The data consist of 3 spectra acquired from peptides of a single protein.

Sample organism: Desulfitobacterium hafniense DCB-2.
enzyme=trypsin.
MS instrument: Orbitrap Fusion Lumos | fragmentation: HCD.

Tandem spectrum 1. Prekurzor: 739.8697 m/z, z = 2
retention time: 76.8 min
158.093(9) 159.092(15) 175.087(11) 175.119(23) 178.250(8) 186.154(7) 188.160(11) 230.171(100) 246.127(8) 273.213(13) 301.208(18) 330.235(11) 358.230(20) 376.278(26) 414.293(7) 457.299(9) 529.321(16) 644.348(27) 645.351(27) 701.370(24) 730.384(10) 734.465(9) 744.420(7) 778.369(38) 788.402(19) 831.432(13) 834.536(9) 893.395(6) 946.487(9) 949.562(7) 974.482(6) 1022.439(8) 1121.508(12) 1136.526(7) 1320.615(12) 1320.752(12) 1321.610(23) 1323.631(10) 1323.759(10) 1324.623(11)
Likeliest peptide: (+229.16)-QVEDSWC(+57.02)IGR
Estimated confidence: high
Peaks accounted for:
230.171 → intact tag
778.369 → y(6)
701.370 → b(4)
175.119 → y(1)
358.230 → b(1)
788.402 → b(5)
159.092 → imm. W
1121.508 → y(9)
330.235 → a(1)
158.093 → y(1)-17
457.299 → b(2)
946.487 → a(6)
1022.439 → y(8)
974.482 → b(6)
893.395 → y(7)

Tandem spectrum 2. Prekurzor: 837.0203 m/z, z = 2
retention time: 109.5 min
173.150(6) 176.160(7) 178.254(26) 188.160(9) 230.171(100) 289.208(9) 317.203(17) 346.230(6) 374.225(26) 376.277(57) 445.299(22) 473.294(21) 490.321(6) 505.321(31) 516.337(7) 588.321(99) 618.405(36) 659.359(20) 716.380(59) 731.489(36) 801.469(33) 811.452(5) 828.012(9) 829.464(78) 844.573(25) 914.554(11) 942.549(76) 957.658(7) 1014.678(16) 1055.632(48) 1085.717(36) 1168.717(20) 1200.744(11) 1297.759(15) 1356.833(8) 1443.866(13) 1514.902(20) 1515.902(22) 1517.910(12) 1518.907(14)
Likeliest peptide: (+229.16)-SGVDAGLLLLEK(+229.16)
Estimated confidence: high
Peaks accounted for:
230.171 → intact tag
588.321 → b(4)
829.464 → b(7)
942.549 → b(8)
716.380 → b(6)
376.277 → y(1)
1055.632 → b(9)
1085.717 → y(8)
731.489 → y(4)
618.405 → y(3)
801.469 → a(7)
505.321 → y(2)
374.225 → b(2)
844.573 → y(5)
445.299 → a(3)
473.294 → b(3)
659.359 → b(5)
1168.717 → b(10)
317.203 → b(1)
1014.678 → y(7)
1297.759 → b(11)
1200.744 → y(9)
914.554 → a(8)
289.208 → a(1)
828.012 → precursor-18^2
1356.833 → y(11)
957.658 → y(6)
346.230 → a(2)
811.452 → b(7)-18

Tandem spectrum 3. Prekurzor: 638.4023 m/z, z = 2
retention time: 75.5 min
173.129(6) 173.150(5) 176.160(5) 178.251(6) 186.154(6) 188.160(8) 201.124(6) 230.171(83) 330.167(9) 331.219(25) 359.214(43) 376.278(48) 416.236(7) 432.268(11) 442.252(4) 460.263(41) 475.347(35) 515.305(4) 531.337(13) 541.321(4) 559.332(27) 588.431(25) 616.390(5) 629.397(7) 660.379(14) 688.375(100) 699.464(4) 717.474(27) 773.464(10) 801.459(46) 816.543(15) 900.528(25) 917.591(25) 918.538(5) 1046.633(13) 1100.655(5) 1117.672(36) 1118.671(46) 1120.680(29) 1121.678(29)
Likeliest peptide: (+229.16)-ETVEIVK(+229.16)
Estimated confidence: high
Peaks accounted for:
688.375 → b(4)
230.171 → intact tag
376.278 → y(1)
801.459 → b(5)
359.214 → b(1)
460.263 → b(2)
475.347 → y(2)
559.332 → b(3)
717.474 → y(4)
331.219 → a(1)
917.591 → y(6)
588.431 → y(3)
900.528 → b(6)
816.543 → y(5)
660.379 → a(4)
531.337 → a(3)
432.268 → a(2)
773.464 → a(5)
330.167 → internal-TVE
629.397 → precursor-18^2
173.129 → internal-TV-28
201.124 → internal-TV
541.321 → b(3)-18
442.252 → b(2)-18
699.464 → y(4)-18

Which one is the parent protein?
Peptidase U62 modulator of DNA gyrase (Dhaf_4088, B8FT81).

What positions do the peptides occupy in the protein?
QVEDSWCIGR (157-166), SGVDAGLLLLEK (201-212), ETVEIVK (314-320).

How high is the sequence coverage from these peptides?
The peptides include 29 of the 498 residues of the protein (6%).